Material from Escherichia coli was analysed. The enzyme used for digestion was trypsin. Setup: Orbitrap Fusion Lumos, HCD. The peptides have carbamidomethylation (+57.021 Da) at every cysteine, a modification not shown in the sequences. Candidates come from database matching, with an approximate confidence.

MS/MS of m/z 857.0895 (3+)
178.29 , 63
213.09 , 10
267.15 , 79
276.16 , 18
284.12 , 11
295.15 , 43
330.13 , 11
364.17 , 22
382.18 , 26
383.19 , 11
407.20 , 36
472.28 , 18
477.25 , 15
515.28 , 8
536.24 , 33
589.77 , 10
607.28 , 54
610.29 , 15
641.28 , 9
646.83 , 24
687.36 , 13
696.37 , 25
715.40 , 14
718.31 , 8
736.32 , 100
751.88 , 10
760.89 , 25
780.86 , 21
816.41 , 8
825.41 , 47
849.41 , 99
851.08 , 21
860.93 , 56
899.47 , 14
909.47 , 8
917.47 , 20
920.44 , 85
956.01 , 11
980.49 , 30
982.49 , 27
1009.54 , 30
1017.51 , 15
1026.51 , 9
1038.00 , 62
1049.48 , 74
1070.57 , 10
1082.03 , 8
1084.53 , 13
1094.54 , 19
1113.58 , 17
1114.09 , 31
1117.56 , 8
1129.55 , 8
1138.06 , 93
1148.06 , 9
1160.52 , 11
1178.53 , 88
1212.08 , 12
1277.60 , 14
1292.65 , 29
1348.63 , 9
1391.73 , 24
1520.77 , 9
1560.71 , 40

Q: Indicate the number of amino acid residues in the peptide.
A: It has 23 residues.

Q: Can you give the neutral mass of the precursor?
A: It is 2568.247 Da, since (m/z − 1.00728) × 3 gives that value.

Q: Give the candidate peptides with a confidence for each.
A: FFSIDGTKLPDAVEEAIEAEMEK
Confidence in the match: 99%

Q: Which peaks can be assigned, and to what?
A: 276.16 [y2], 407.20 [y3], 536.24 [y4], 607.28 [y5], 736.32 [y6], 849.41 [y7], 920.44 [y8], 1049.48 [y9], 1178.53 [y10], 589.77 [y10²⁺], 1277.60 [y11], 1348.63 [y12], 1560.71 [y14], 780.86 [y14²⁺], 980.49 [y18²⁺], 1038.00 [y19²⁺], 1094.54 [y20²⁺], 1138.06 [y21²⁺], 295.15 [b2], 382.18 [b3], 610.29 [b5], 1009.54 [b9], 1292.65 [b12], 646.83 [b12²⁺], 1391.73 [b13], 696.37 [b13²⁺], 1520.77 [b14], 760.89 [b14²⁺], 825.41 [b15²⁺], 860.93 [b16²⁺], 917.47 [b17²⁺], 1017.51 [b19²⁺], 1082.03 [b20²⁺], 1212.08 [b22²⁺], 718.31 [y6-H2O], 1160.52 [y10-H2O], 1129.55 [y21-NH3²⁺], 364.17 [b3-H2O], 477.25 [b4-H2O], 687.36 [b13-H2O²⁺], 751.88 [b14-H2O²⁺], 816.41 [b15-H2O²⁺], 267.15 [a2], 851.08 [parent-H2O³⁺], 213.09 [internal PD], 284.12 [internal PDA], 330.13 [internal EEA], 383.19 [internal PDAV], 641.28 [internal PDAVEE]

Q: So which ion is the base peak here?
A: m/z 736.32 is identified as y6, representing the last 6 residues (EAEMEK), charge 1+.

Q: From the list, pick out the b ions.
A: b2, b3, b5, b9, b12, b13, b14, b15, b16, b17, b19, b20 and b22.